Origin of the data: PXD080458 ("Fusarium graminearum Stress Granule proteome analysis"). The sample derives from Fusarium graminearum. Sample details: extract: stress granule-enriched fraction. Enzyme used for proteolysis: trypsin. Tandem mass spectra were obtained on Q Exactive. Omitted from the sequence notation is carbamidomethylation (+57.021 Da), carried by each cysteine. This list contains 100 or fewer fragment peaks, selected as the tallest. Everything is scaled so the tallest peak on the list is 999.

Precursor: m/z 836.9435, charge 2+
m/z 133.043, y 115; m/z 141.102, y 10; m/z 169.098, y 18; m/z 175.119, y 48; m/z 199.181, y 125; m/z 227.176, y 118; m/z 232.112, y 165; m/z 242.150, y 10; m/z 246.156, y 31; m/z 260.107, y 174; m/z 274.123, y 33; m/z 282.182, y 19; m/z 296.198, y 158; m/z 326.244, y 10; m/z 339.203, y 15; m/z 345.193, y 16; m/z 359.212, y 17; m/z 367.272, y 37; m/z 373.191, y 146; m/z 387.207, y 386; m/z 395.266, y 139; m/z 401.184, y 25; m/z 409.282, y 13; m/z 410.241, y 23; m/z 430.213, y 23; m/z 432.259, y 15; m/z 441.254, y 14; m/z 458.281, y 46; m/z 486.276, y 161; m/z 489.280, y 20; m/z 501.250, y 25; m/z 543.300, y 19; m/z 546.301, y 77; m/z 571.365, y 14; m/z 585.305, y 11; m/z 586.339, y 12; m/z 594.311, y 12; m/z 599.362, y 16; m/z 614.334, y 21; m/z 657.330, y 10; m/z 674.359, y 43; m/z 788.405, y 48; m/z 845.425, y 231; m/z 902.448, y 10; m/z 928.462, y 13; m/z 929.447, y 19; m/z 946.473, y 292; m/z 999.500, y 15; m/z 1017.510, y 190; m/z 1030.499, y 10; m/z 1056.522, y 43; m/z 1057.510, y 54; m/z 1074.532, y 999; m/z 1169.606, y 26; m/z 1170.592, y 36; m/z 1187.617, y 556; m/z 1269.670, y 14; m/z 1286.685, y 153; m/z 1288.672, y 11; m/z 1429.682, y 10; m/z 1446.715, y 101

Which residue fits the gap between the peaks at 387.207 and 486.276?
The two peaks differ by 99.069; this matches valine (V), residue mass 99.068.

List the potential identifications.
LICVIGATGNQGGSVAR - 99%

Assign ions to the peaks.
133.04  Imm-C(cam)
175.12  y1
199.18  a2
227.18  b2
232.11  internal-CV-CO
242.15  internal-IGA
246.16  y2
260.11  internal-CV
274.12  internal-IC
359.21  a3
373.19  internal-ICV
387.21  b3
430.21  internal-CVIG
432.26  y4
458.28  a4
486.28  b4
489.28  y5
546.30  y6
571.37  a5
585.31  y13-H2O^2
594.31  y13^2
599.36  b5
657.33  y7-NH3
674.36  y7
788.41  y8
845.43  y9
928.46  y10-H2O
929.45  y10-NH3
946.47  y10
999.50  y11-H2O
1017.51  y11
1056.52  y12-H2O
1057.51  y12-NH3
1074.53  y12
1169.61  y13-H2O
1170.59  y13-NH3
1187.62  y13
1286.69  y14
1429.68  y15-NH3
1446.72  y15

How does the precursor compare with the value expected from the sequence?
Referenced to the computed m/z of 836.9436, the error is -0.1 ppm.

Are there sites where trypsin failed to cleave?
There are none.